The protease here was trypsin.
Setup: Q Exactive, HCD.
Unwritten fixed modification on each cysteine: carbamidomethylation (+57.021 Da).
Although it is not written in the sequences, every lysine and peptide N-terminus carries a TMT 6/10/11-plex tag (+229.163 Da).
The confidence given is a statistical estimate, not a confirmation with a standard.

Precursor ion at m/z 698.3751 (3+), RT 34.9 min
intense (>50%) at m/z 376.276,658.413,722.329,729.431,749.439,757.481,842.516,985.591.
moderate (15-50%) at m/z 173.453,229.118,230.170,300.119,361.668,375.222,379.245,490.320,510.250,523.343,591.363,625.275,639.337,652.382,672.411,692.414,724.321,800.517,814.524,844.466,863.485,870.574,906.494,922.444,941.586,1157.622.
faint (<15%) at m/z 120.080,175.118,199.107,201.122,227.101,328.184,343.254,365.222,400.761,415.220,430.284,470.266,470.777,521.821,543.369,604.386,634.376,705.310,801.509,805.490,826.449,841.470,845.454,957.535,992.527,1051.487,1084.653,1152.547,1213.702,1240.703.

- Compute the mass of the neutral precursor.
  The calculation (m/z − 1.00728) × 3 returns 2092.103 Da.

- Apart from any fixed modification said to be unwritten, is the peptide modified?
  Yes, the peptide bears deamidation on N13.

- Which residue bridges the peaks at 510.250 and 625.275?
  The observed gap, 115.025, agrees with the residue mass of asparagine (N) with deamidation, 115.027.

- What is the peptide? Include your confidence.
  1. TVIEGLVTESLPN(+0.98)GMFR (prob. 99%)

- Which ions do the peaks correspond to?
  m/z 120.080: imm(F)
m/z 175.118: y1
m/z 230.170: tag ion
m/z 361.668: y6^2+
m/z 430.284: b2
m/z 510.250: y4
m/z 543.369: b3
m/z 625.275: y5
m/z 672.411: b4
m/z 722.329: y6
m/z 729.431: b5
m/z 814.524: a6
m/z 842.516: b6
m/z 922.444: y8
m/z 941.586: b7
m/z 1051.487: y9
m/z 1240.703: b10-H2O